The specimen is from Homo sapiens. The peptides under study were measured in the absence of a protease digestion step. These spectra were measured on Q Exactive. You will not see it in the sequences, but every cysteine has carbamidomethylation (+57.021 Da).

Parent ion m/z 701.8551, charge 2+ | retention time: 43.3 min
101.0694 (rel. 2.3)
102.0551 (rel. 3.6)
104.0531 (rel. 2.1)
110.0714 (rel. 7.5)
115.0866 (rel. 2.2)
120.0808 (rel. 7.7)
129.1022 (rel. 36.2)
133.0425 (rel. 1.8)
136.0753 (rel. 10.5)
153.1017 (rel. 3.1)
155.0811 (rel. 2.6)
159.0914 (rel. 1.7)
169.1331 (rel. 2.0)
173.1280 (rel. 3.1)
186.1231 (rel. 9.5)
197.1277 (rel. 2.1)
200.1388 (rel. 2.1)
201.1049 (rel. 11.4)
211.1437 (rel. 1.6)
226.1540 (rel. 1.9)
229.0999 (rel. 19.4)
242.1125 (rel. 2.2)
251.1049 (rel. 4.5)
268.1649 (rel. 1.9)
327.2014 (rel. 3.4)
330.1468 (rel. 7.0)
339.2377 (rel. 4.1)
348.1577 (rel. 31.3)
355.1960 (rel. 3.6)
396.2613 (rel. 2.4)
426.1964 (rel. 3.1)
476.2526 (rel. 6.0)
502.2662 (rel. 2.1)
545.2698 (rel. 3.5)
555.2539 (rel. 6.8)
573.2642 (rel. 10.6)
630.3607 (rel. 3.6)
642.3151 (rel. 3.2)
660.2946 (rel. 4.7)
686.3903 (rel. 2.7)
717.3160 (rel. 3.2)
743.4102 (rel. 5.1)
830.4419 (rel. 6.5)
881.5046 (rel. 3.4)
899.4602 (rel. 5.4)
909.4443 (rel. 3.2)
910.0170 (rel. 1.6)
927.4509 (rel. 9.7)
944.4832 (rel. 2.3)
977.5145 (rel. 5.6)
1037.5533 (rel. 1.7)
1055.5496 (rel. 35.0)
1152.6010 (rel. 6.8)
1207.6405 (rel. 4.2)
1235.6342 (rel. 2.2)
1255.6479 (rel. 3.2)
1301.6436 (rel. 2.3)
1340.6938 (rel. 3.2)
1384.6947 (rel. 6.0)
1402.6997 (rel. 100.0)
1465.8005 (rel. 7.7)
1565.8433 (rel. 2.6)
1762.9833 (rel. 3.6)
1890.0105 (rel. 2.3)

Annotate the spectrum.
251.10 y2 +MT
348.16 y3 +P
476.25 y4 +K
686.39 y6 +PL
743.41 y7 +G
830.44 y8 +S
977.51 y9 +F
426.20 b4
573.26 b5 +F
660.29 b6 +S
717.32 b7 +G
927.45 b9 +PL
1055.55 b10 +K
1152.60 b11 +P
102.06 y1-H2O
330.15 y3-H2O
555.25 b5-H2O
909.44 b9-H2O
545.27 a5
899.46 a9
1402.70 prec
242.11 internal SGP
268.16 internal GPL
339.24 internal PLK
355.20 internal SGPL
396.26 internal GPLK
101.07 immonium Q
104.05 immonium M
120.08 immonium F

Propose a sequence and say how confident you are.
[-17.0265]-QEGKFSGPLKPMT
Posterior probability: 99%

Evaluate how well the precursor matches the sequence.
-0.4 ppm, based on a calculated m/z of 701.8554.

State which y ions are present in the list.
y2, y3, y4, y6, y7, y8 and y9.

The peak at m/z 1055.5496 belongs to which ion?
The peak at m/z 1055.5496 belongs to b10, i.e. the first 10 residues (QEGKFSGPLK), charge 1+.

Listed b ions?
b4, b5, b6, b7, b9, b10 and b11.